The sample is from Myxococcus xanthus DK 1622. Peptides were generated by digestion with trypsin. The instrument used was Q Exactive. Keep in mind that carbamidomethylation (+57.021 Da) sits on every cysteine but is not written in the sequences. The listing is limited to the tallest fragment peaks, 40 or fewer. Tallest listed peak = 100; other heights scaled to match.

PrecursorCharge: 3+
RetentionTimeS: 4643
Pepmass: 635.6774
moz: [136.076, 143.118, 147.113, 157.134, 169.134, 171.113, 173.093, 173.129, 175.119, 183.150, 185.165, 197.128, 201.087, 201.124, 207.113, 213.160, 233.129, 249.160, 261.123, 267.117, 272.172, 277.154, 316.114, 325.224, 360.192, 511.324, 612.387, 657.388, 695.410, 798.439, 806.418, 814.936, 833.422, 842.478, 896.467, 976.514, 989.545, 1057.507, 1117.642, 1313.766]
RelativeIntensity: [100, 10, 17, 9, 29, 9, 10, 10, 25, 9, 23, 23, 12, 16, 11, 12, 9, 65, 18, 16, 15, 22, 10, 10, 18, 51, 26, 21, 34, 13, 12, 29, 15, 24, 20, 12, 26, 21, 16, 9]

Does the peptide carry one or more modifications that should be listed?
No, none.

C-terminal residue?
Residue: lysine (K).

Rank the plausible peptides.
IYAEDPVKFFPSPGPLK (almost certain)

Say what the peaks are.
- Y immonium, 136.076
- y1, 147.113
- internal-PV-CO, 169.134
- internal-AE-CO, 173.093
- internal-PV, 197.128
- internal-AE, 201.087
- a2, 249.160
- b2, 277.154
- internal-AED, 316.114
- internal-PVK, 325.224
- y5, 511.324
- y12²⁺, 657.388
- y7, 695.410
- y15-NH3²⁺, 806.418
- y15²⁺, 814.936
- y8, 842.478
- y16²⁺, 896.467
- y9, 989.545
- y10, 1117.642
- y12, 1313.766